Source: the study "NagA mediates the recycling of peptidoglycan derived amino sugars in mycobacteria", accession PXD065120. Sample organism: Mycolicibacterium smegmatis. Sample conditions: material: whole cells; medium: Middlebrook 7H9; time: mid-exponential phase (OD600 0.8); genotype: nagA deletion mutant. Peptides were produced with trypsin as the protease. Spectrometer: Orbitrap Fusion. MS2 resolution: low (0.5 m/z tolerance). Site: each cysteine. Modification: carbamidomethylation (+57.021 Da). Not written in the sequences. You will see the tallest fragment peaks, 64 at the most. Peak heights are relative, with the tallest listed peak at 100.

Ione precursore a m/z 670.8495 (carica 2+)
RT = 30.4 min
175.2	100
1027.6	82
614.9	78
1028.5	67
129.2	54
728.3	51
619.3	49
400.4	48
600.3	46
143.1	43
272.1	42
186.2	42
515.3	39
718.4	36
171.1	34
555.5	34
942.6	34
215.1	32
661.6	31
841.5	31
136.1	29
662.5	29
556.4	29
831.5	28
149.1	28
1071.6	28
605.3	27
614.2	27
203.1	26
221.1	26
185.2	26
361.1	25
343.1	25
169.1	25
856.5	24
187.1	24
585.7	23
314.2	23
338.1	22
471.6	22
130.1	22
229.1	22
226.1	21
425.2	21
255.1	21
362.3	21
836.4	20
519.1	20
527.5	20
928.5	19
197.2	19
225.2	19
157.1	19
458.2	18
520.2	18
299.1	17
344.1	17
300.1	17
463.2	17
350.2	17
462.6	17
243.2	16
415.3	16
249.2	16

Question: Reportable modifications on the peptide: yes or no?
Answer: Nope.

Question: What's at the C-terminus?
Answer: Arginine [R].

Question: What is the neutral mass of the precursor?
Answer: The neutral mass is 1339.684 Da, from (m/z − 1.00728) × 2.

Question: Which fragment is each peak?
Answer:
- y1, 175.2
- y4, 463.2
- y5, 600.3
- y6, 728.3
- y7, 841.5
- y8, 942.6
- y9, 1071.6
- b2, 171.1
- y1-H2O, 157.1
- a2, 143.1
- precursor-H2O++, 661.6

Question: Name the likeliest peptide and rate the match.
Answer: GIVETLQHSNSR (0.99)